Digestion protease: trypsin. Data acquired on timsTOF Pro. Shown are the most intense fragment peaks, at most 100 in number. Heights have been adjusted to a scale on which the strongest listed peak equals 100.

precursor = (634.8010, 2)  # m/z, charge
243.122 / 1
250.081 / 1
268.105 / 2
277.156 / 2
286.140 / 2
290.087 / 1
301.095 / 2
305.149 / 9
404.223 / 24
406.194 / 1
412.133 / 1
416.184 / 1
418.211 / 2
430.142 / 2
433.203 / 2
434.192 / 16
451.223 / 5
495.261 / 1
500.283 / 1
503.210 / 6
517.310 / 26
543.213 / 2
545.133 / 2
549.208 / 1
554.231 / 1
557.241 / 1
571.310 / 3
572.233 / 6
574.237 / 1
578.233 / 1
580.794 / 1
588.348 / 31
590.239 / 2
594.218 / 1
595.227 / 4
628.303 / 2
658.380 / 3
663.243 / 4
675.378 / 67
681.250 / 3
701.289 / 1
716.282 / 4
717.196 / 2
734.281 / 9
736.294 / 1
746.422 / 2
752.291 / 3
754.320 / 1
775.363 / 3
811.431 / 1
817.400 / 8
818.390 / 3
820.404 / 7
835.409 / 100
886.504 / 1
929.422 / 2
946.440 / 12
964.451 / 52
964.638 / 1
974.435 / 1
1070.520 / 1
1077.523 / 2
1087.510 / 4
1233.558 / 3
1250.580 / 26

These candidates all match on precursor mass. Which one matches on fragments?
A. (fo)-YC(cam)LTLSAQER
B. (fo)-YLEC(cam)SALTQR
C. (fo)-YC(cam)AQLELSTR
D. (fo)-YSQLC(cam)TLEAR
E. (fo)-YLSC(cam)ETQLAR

Answer: B

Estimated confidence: highly likely
Ions assigned: 277.156 a2+ | 305.149 b2+ | 404.223 y3+ | 406.194 a3+ | 416.184 b3-H2O+ | 418.211 y7++ | 434.192 b3+ | 500.283 y4-NH3+ | 517.310 y4+ | 588.348 y5+ | 594.218 b4+ | 663.243 b5-H2O+ | 675.378 y6+ | 681.250 b5+ | 734.281 b6-H2O+ | 752.291 b6+ | 817.400 y7-H2O+ | 818.390 y7-NH3+ | 835.409 y7+ | 946.440 y8-H2O+ | 964.451 y8+ | 1077.523 y9+